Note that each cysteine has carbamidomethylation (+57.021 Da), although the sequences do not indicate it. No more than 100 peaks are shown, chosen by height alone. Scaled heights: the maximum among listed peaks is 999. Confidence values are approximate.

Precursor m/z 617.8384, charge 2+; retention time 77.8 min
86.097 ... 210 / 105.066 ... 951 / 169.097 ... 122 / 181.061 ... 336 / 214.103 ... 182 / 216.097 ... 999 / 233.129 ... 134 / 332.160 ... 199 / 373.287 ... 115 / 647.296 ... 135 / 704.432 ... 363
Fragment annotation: b2 (216.10), y6 (704.43), imm. L/I (86.10), int PYA (332.16), y3 (373.29)
Peptide candidates:
- SQISDPYALLK	0.90
Formula: C56H91N13O18
Error: +1.4 ppm
Bond coverage: 3 of 10
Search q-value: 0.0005
Precursor neutral mass: 1233.662 Da

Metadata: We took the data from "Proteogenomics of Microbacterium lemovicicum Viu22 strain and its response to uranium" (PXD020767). Sampled organism(s): Microbacterium sp. LEw-1055. Experimental condition: strain: Viu22. Digest: trypsin. Instrument: Q Exactive HF.